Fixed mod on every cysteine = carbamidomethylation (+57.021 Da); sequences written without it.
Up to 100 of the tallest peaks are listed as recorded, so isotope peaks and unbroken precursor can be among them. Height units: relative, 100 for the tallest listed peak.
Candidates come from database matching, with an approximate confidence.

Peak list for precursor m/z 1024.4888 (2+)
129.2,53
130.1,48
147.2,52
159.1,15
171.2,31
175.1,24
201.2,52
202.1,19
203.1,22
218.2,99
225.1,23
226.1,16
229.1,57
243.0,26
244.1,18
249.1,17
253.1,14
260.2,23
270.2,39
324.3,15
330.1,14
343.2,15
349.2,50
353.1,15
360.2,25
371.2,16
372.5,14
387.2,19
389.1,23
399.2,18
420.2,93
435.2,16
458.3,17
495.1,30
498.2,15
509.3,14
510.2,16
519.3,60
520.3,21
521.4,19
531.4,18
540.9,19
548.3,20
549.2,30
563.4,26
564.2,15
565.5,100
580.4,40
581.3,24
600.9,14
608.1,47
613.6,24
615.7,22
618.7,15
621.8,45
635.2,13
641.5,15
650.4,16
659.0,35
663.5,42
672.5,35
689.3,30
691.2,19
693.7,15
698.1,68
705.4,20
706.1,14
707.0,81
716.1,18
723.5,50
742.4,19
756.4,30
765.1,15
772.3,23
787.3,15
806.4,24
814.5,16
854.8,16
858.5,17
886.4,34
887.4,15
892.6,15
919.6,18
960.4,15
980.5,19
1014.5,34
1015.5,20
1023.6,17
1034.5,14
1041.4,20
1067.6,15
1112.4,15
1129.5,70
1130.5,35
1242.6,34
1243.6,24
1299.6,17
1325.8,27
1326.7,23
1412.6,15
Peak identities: 147.2 = y1 +K, 218.2 = y2 +A, 349.2 = y3 +M, 420.2 = y4 +A, 519.3 = y5 +V, 806.4 = y8 +TSV, 919.6 = y9 +I, 1034.5 = y10 +D, 1325.8 = y12 +YQ, 663.5 = y12++, 229.1 = b2 +VE, 343.2 = b3 +N, 723.5 = b6 +QHD, 886.4 = b7 +Y, 1014.5 = b8 +Q, 1129.5 = b9 +D, 565.5 = b9++, 1242.6 = b10 +I, 621.8 = b10++, 672.5 = b11++ +T, 129.2 = y1-H2O, 1112.4 = b9-NH3, 1412.6 = b12-H2O, 201.2 = a2, 858.5 = a7, 705.4 = b6-H2O or y7, 520.3 = y5 isotope, 887.4 = b7 isotope, 1130.5 = b9 isotope, 1243.6 = b10 isotope, 1326.7 = y12 isotope
Rank 1: VENQHDYQDITSVVAMAK (0.99)
Formula: C87H138N24O31S
Theoretical neutral mass: 2046.9681 Da
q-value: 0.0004
Order not shown by the fragments: V1-E2, Q4-D6, S12-V13

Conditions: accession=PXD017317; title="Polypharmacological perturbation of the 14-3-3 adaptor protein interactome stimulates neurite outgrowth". Biological source: Rattus norvegicus. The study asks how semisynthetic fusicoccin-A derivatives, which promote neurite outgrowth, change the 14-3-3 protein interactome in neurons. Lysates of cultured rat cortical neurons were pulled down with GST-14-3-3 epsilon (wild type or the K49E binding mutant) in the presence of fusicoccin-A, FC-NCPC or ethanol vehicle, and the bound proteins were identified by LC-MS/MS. Conditions of this sample: material: cortical neuron lysate; time: 7 days in vitro; extract: GST-14-3-3 epsilon pull-down. Digest: trypsin. These spectra were measured on Orbitrap Fusion. Fragments were measured at unit resolution, so match them within 0.5 m/z.